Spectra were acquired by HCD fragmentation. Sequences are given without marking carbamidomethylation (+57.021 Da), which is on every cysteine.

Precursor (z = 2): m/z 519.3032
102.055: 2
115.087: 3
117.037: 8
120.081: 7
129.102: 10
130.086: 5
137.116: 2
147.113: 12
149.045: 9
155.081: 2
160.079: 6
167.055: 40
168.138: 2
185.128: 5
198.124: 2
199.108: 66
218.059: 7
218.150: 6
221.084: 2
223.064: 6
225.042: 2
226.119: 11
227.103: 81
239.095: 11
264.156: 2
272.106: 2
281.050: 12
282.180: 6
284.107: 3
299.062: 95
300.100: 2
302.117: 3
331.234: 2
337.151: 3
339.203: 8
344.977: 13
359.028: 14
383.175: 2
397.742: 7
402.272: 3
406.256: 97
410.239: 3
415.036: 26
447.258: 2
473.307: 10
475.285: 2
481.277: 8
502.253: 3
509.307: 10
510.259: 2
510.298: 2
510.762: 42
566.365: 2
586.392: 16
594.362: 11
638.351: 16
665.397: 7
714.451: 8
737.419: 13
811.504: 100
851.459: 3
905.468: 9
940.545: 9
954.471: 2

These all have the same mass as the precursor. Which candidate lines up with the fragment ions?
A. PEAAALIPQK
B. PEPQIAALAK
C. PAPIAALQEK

B fits best.

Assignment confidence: confident
Fragment assignments: E immonium at 102.055; y1-H2O at 129.102; y1-NH3 at 130.086; y1 at 147.113; int(IA) at 185.128; int(PQ-CO) at 198.124; a2 at 199.108; y2 at 218.150; int(PQ) at 226.119; b2 at 227.103; y3 at 331.234; int(PQI) at 339.203; y8-NH3(2+) at 397.742; y4 at 402.272; y8(2+) at 406.256; int(PQIA) at 410.239; y5 at 473.307; int(PQIAA) at 481.277; precursor-H2O(2+) at 510.298; y6 at 586.392; int(PQIAAL) at 594.362; y7 at 714.451; y8 at 811.504; y9 at 940.545